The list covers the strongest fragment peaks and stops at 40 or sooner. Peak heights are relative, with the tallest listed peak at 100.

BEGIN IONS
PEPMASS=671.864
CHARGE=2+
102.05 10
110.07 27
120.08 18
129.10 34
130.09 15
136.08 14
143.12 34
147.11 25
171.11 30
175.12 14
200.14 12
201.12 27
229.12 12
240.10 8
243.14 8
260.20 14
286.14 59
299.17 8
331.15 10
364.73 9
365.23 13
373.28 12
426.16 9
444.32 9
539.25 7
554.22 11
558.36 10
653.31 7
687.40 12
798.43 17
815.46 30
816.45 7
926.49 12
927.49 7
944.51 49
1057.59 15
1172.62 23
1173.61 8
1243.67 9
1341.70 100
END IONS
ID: VADLEQENALLK
Estimated probability: 99%
Formula: C58H99N15O21
Calculated monoisotopic mass: 1341.7140 Da
Bond coverage: 11 of 11
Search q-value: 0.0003
Protein match: Unconventional myosin-Vb (MYO5B, Q9ULV0)
Residues whose order the peaks leave open: none
Explained peaks: imm(E) (102.05) | y1-H2O (129.10) | y1-NH3 (130.09) | a2 (143.12) | y1 (147.11) | b2 (171.11) | int. DL-CO (201.12) | int. DL (229.12) | int. LE (243.14) | y2 (260.20) | b3 (286.14) | int. NAL (299.17) | y3 (373.28) | y4 (444.32) | y5 (558.36) | y6 (687.40) | y7-NH3 (798.43) | y7 (815.46) | y8-H2O (926.49) | y8-NH3 (927.49) | y8 (944.51) | y9 (1057.59) | y10 (1172.62) | y11 (1243.67)

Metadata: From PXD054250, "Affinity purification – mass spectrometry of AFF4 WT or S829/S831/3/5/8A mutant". The sample is from Homo sapiens. Experimental condition: strain: HEK293T; material: cells; treatment: insulin; dose: 100 nM; time: 30 min; extract: anti-FLAG immunoprecipitation. Enzymatic digestion was performed using trypsin. The experiment used Orbitrap Fusion Lumos as its mass spectrometer. Processing: isotope clusters collapsed and converted to charge 1; other peaks left as measured.